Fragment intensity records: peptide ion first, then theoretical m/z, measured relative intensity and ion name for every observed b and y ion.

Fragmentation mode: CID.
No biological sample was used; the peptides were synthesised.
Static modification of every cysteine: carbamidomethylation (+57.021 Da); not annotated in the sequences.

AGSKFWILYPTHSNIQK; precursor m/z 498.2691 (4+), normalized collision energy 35
308.835	2	y8+++
339.174	3	b6++
344.193	1	b4+
363.698	10	y6++
395.716	14	b7++
400.884	18	y10+++
414.222	2	y7++
438.579	14	y11+++
452.258	18	b8++
462.749	78	y8++
491.261	1	b5+
533.790	7	b9++
534.940	3	b14+++
544.280	100	y9++
589.330	7	y5+
592.326	3	y14+++
600.822	63	y10++
621.337	19	y15+++
640.344	7	y16+++
657.364	9	y11++
677.341	15	b6+
790.425	19	b7+
903.509	5	b8+
924.490	1	y8+

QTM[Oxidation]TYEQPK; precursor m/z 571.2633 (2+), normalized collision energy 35
244.166	50	y2+
372.224	38	y3+
456.710	38	y7++
501.267	100	y4+
507.234	12	y8++
664.330	50	y5+
765.378	75	y6+
912.413	38	y7+

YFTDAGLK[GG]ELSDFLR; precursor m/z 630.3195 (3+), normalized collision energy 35
288.203	1	y2+
311.139	9	b2+
375.711	1	y6++
412.187	2	b3+
435.271	4	y3+
440.232	1	y7++
505.751	2	b8++
527.214	2	b4+
550.298	7	y4+
561.301	10	y8++
570.272	3	b9++
598.251	3	b5+
617.843	12	y9++
637.330	17	y5+
646.354	6	y10++
655.272	2	b6+
670.330	1	b11++
681.872	5	y11++
739.386	9	y12++
750.414	10	y6+
768.356	3	b7+
789.910	100	y13++
863.444	5	y14++
879.457	6	y7+
1010.494	1	b8+

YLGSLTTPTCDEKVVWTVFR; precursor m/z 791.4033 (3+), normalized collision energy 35
277.155	5	b2+
334.176	1	b3+
421.208	2	b4+
517.811	2	y8++
522.303	2	y4+
534.292	4	b5+
582.332	3	y9++
635.340	3	b6+
639.846	1	y10++
708.383	7	y5+
719.861	2	y11++
733.845	8	b13++
736.388	2	b7+
770.385	3	y12++
807.451	3	y6+
818.911	32	y13++
832.914	1	b15++
869.435	26	y14++
906.520	1	y7+
919.959	62	y15++
976.477	21	b17++
1020.017	11	y17++
1048.528	100	y18++
1099.546	1	b19++
1105.070	2	y19++

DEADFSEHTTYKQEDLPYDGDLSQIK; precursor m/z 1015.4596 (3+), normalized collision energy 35
352.203	1	y6++
388.255	2	y3+
431.141	2	b4+
438.227	2	y8++
466.175	3	b8++
475.287	2	y4+
567.223	3	b10++
568.285	9	y10++
578.209	3	b5+
588.372	12	y5+
624.827	2	y11++
665.241	2	b6+
682.341	3	y12++
703.398	5	y6+
712.802	2	b12++
746.862	2	y13++
760.420	23	y7+
776.831	7	b13++
794.284	6	b7+
810.891	6	y14++
841.352	19	b14++
875.447	24	y8+
898.866	19	b15++
931.343	16	b8+
955.408	38	b16++
956.470	13	y16++
1003.934	9	b17++
1006.994	10	y17++
1032.391	6	b9+
1038.510	5	y9+
1057.518	5	y18++
1085.466	5	b18++
1126.047	6	y19++
1133.438	11	b10+
1135.563	100	y10+
1142.979	23	b19++
1190.569	4	y20++
1229.004	8	b21++
1234.085	15	y21++
1248.647	22	y11+
1285.546	4	b22++
1296.501	19	b11+
1307.619	13	y22++
1329.062	4	b23++
1363.674	10	y12+
1393.091	6	b24++
1400.651	8	y24++
1424.596	5	b12+
1449.633	7	b25++
1492.717	7	y13+
1552.655	2	b13+
1620.775	2	y14+
1796.725	2	b15+
1909.809	2	b16+
1911.933	1	y16+

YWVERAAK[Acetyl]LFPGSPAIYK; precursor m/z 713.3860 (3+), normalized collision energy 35
416.732	15	y8++
490.266	3	y9++
523.775	13	b8++
580.317	51	b9++
591.350	1	y5+
631.861	3	y11++
653.851	97	b10++
678.382	2	y6+
702.377	4	b11++
735.404	4	y7+
832.456	100	y8+
895.004	1	y16++
914.991	3	b16++
979.525	6	y9+
996.523	2	b17++
1046.542	2	b8+
1092.609	2	y10+
1159.626	5	b9+
1306.694	7	b10+

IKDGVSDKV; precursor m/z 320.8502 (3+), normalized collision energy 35
224.624	41	y4++
242.186	3	b2+
246.181	3	y2+
257.155	45	b5++
300.671	3	b6++
302.669	2	y6++
360.182	5	y7++
361.208	14	y3+
414.235	2	b4+
422.232	7	b8++
424.230	59	y8++
448.240	100	y4+
513.303	10	b5+

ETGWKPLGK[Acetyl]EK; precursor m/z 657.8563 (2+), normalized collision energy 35
276.155	2	y2+
288.119	2	b3+
421.261	3	y7++
446.261	12	y3+
474.198	17	b4+
503.282	8	y4+
514.300	2	y8++
542.811	18	y9++
584.803	3	b10++
593.335	38	y10++
602.293	3	b5+
616.366	2	y5+
713.419	100	y6+
812.430	2	b7+
841.514	26	y7+
1027.594	2	y8+
1039.557	4	b9+
1084.615	5	y9+
1168.600	6	b10+